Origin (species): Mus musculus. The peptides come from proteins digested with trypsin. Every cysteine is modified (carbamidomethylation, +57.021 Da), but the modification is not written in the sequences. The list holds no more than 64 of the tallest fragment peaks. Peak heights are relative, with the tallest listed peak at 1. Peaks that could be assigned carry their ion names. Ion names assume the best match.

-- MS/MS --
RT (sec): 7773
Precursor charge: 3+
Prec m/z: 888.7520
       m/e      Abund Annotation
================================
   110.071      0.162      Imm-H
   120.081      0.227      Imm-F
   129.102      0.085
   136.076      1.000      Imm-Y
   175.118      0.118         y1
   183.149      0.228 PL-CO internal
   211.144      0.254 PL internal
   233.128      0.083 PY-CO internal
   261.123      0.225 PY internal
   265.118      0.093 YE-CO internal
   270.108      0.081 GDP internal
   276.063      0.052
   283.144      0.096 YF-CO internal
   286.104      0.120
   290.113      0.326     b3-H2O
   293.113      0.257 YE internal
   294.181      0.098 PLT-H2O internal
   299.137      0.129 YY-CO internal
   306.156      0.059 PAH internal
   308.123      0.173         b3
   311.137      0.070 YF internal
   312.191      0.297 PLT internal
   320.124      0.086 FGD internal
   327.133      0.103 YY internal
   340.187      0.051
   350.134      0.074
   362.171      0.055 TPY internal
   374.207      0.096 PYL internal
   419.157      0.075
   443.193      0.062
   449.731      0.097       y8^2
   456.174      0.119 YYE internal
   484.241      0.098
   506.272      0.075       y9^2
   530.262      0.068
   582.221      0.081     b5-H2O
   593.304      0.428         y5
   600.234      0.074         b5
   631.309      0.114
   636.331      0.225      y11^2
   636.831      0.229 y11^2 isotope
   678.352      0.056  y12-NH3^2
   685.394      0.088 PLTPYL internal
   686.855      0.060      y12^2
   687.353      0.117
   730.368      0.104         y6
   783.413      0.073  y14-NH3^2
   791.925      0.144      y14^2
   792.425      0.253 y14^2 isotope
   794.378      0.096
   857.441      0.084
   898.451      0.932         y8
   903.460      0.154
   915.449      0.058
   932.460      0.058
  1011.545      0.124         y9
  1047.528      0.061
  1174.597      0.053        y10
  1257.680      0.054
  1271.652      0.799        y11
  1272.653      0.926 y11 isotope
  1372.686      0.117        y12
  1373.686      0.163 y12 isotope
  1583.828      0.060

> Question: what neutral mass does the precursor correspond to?
2663.234 Da; that is (m/z − 1.00728) times 3.

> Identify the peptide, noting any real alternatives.
1) GSYYEYFGDPLTPYLPAHPSSFR, probability 0.99

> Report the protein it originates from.
Aminopeptidase NAALADL1 (Naaladl1, Q7M758), residues 252 to 274.

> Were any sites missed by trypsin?
Missed sites: 0.

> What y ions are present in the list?
y1, y5, y6, y8, y9, y10, y11, y12 and y14.

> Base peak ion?
Assignment for m/z 136.076: Imm-Y, i.e. the immonium ion of tyrosine.